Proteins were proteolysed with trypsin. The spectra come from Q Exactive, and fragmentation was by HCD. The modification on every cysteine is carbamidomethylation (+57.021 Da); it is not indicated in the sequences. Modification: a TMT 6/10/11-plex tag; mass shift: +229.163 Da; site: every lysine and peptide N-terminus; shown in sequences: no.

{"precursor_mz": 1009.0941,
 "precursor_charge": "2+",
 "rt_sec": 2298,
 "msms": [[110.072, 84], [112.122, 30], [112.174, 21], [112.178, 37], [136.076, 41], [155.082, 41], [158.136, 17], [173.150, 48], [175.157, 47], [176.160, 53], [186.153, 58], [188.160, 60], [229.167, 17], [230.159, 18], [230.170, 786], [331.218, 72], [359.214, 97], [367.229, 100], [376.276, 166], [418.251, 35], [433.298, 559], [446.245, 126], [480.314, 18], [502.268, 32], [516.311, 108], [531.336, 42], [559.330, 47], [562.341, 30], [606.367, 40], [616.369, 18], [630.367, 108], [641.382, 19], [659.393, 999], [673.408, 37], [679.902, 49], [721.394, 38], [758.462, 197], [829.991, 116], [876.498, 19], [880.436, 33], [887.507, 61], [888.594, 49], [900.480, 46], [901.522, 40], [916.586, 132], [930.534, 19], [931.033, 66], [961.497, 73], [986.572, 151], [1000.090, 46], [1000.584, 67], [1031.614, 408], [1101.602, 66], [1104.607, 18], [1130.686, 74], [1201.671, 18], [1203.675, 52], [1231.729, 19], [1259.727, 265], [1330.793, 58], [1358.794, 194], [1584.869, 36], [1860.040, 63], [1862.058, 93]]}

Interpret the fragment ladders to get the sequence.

Given a precursor m/z of 1009.0941 and a charge of 2+, the neutral mass equals 2016.174 Da.

Reading from the C-terminal end, the y series starts at water plus a proton (19.018):
y1 376.276: +357.258 = K(+229.16)
y2 433.298: +57.022 = G
y3 562.341: +129.043 = E
y4 659.393: +97.052 = P
y5 758.462: +99.069 = V
y6 887.507: +129.045 = E
y7 986.572: +99.065 = V
y8 1101.602: +115.030 = D
Taking the last y ion from MH+ leaves 915.58 = an unread stretch

The b series goes from the N-terminus, and its starting value is a proton (1.007):
b1 359.214: +358.207 = E with the terminal +229.16
b2 446.245: +87.031 = S
b3 559.330: +113.085 = L/I
b4 916.586: +357.256 = K(+229.16)
b5 1031.614: +115.028 = D
b6 1130.686: +99.072 = V
b7 1259.727: +129.041 = E
b8 1358.794: +99.067 = V

Matched to ESLKDVEVPEGK, 2016.171 Da calc. The masses do not tell L from I, so that choice is not read from the ladders.

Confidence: 0.99
Fragment matches:
ion	m/z
cleaved tag	230.170
a1+	331.218
b1+	359.214
y1+	376.276
a2+	418.251
y2+	433.298
b2+	446.245
a3+	531.336
b3+	559.330
y3+	562.341
b7++	630.367
y4-H2O+	641.382
y4+	659.393
internal-SLKD	673.408
b8++	679.902
y5+	758.462
y11++	829.991
y6+	887.507
a4+	888.594
b4+	916.586
y7+	986.572
precursor-H2O++	1000.090
precursor-NH3++	1000.584
b5+	1031.614
y8+	1101.602
b6+	1130.686
a7+	1231.729
b7+	1259.727
a8+	1330.793
b8+	1358.794